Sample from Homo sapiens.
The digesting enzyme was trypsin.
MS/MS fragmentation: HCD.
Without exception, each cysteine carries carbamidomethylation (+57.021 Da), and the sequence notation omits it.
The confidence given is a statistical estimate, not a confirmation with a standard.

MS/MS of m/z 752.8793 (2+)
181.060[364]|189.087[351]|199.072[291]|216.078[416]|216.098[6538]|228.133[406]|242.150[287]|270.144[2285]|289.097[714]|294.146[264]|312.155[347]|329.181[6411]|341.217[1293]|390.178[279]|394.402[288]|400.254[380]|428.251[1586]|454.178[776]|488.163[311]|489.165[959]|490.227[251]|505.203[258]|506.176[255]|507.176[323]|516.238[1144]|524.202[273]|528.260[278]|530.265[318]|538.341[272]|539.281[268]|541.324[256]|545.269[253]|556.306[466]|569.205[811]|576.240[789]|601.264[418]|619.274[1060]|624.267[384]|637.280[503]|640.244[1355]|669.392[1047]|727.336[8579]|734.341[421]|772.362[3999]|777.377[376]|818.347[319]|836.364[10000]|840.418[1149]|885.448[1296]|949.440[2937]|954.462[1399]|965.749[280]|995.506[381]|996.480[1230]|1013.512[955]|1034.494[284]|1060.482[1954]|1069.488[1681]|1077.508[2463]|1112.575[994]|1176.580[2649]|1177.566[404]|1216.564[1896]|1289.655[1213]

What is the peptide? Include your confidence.
SQLVQLPVADCM[+15.9949]K
Match confidence: almost certain

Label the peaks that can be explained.
294.146 y2
454.178 y3
569.205 y4
640.244 y5
836.364 y7
949.440 y8
1077.508 y9
1176.580 y10
1289.655 y11
216.098 b2
329.181 b3
428.251 b4
556.306 b5
669.392 b6
390.178 y3-64
505.203 y4-64
576.240 y5-64
772.362 y7-64
818.347 y7-18
885.448 y8-64
1013.512 y9-64
1060.482 y9-17
1112.575 y10-64
199.072 b2-17
312.155 b3-17
539.281 b5-17
400.254 a4
228.133 int(VQ)
242.150 int(QL)
341.217 int(QLV)